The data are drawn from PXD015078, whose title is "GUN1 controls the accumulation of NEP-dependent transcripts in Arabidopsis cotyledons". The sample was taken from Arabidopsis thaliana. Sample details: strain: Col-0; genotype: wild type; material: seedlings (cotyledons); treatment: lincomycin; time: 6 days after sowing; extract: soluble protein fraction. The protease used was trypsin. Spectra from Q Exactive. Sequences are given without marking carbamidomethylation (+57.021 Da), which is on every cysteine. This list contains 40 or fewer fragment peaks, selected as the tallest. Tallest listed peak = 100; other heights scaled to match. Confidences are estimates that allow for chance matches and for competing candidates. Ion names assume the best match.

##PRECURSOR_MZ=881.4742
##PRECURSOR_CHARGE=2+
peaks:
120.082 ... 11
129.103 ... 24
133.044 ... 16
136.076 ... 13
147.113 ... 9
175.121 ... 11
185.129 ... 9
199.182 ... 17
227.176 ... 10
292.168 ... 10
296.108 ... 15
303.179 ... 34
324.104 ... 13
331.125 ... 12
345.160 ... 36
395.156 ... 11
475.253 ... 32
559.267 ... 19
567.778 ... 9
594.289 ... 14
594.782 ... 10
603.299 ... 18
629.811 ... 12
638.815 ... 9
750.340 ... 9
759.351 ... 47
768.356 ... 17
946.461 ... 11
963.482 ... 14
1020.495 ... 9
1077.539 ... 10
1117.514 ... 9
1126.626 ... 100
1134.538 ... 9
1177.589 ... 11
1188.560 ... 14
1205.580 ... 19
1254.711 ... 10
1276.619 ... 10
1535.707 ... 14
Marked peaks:
m/z 133.044: immonium C(cam)
m/z 136.076: immonium Y
m/z 175.121: y1
m/z 185.129: b2
m/z 303.179: y2
m/z 345.160: b3
m/z 1126.626: y10
m/z 1254.711: y11
Top candidate: AICYKPGSLQLLDQR
Probability: 90%
Mods: only the fixed ones | Theoretical neutral mass: 1760.9243 Da | Precursor error: +5.4 ppm | Backbone bonds with an ion: 6 of 14 | Residues whose order the peaks leave open: A1-I2, P6-D13